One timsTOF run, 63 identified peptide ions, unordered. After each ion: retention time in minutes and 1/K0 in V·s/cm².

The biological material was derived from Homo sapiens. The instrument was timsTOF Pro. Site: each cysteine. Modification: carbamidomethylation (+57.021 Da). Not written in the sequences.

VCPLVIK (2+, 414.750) RT 43.8 min; 1/K0 = 0.785
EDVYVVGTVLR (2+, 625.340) RT 62.3 min; 1/K0 = 0.949
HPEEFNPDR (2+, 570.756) RT 19.5 min; 1/K0 = 0.863
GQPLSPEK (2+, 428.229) RT 16.7 min; 1/K0 = 0.760
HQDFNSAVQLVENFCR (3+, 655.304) RT 72.6 min; 1/K0 = 0.935
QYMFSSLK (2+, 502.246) RT 47.2 min; 1/K0 = 0.859
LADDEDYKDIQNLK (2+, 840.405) RT 44.8 min; 1/K0 = 1.136
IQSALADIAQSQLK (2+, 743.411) RT 61.1 min; 1/K0 = 1.026
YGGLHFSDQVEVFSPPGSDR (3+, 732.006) RT 67.3 min; 1/K0 = 0.871
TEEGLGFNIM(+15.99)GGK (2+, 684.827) RT 50.9 min; 1/K0 = 0.977
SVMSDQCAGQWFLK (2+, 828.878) RT 66.6 min; 1/K0 = 1.061
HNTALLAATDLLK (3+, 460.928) RT 61.8 min; 1/K0 = 0.801
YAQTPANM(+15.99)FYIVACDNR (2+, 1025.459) RT 61.0 min; 1/K0 = 1.157
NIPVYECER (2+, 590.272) RT 35.1 min; 1/K0 = 0.897
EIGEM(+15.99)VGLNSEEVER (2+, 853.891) RT 47.2 min; 1/K0 = 1.059
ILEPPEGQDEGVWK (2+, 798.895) RT 55.0 min; 1/K0 = 1.039
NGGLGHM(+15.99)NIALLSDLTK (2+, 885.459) RT 64.4 min; 1/K0 = 1.142
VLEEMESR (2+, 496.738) RT 29.0 min; 1/K0 = 0.826
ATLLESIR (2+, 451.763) RT 48.6 min; 1/K0 = 0.830
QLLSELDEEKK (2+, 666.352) RT 38.1 min; 1/K0 = 0.977
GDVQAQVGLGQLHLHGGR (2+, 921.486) RT 44.9 min; 1/K0 = 1.174
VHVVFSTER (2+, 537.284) RT 29.9 min; 1/K0 = 0.872
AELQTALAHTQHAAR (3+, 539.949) RT 27.7 min; 1/K0 = 0.842
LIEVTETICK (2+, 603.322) RT 48.9 min; 1/K0 = 0.922
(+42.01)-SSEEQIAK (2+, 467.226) RT 12.5 min; 1/K0 = 0.805
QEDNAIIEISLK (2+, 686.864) RT 64.3 min; 1/K0 = 0.979
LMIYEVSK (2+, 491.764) RT 46.5 min; 1/K0 = 0.837
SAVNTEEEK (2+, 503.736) RT 3.0 min; 1/K0 = 0.824
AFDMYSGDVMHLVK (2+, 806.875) RT 68.8 min; 1/K0 = 1.127
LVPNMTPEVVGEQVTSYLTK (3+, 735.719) RT 89.9 min; 1/K0 = 0.977
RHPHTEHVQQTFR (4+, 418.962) RT 3.8 min; 1/K0 = 0.771
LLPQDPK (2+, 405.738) RT 26.4 min; 1/K0 = 0.789
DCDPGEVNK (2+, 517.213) RT 15.7 min; 1/K0 = 0.823
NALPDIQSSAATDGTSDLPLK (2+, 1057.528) RT 66.6 min; 1/K0 = 1.235
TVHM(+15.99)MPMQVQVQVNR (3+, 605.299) RT 45.0 min; 1/K0 = 0.832
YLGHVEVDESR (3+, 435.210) RT 29.9 min; 1/K0 = 0.760
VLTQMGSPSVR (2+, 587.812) RT 36.3 min; 1/K0 = 0.885
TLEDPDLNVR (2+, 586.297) RT 43.9 min; 1/K0 = 0.890
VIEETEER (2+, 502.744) RT 18.0 min; 1/K0 = 0.832
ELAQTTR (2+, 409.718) RT 4.6 min; 1/K0 = 0.765
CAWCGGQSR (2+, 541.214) RT 18.5 min; 1/K0 = 0.834
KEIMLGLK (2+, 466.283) RT 35.8 min; 1/K0 = 0.820
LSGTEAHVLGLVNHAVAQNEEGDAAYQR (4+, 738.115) RT 61.1 min; 1/K0 = 1.000
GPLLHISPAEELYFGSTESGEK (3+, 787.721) RT 72.6 min; 1/K0 = 0.941
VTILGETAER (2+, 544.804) RT 40.7 min; 1/K0 = 0.879
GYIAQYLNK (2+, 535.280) RT 44.8 min; 1/K0 = 0.860
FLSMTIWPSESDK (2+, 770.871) RT 77.3 min; 1/K0 = 1.016
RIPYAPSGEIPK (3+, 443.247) RT 40.8 min; 1/K0 = 0.785
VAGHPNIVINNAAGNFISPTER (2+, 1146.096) RT 58.3 min; 1/K0 = 1.258
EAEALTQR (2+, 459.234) RT 17.3 min; 1/K0 = 0.797
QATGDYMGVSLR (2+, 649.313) RT 48.0 min; 1/K0 = 0.939
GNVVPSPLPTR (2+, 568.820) RT 44.7 min; 1/K0 = 0.872
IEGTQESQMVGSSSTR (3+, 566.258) RT 33.6 min; 1/K0 = 0.819
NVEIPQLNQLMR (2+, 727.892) RT 76.0 min; 1/K0 = 1.001
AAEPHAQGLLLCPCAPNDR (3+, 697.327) RT 48.3 min; 1/K0 = 0.881
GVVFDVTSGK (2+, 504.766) RT 44.7 min; 1/K0 = 0.825
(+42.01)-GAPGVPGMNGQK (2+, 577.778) RT 22.5 min; 1/K0 = 0.883
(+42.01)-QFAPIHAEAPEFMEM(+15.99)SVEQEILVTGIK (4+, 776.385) RT 84.6 min; 1/K0 = 1.022
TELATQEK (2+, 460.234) RT 11.5 min; 1/K0 = 0.798
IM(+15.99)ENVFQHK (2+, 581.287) RT 35.2 min; 1/K0 = 0.897
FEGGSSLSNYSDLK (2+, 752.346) RT 48.3 min; 1/K0 = 1.003
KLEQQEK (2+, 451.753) RT 9.3 min; 1/K0 = 0.796
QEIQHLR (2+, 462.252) RT 13.5 min; 1/K0 = 0.804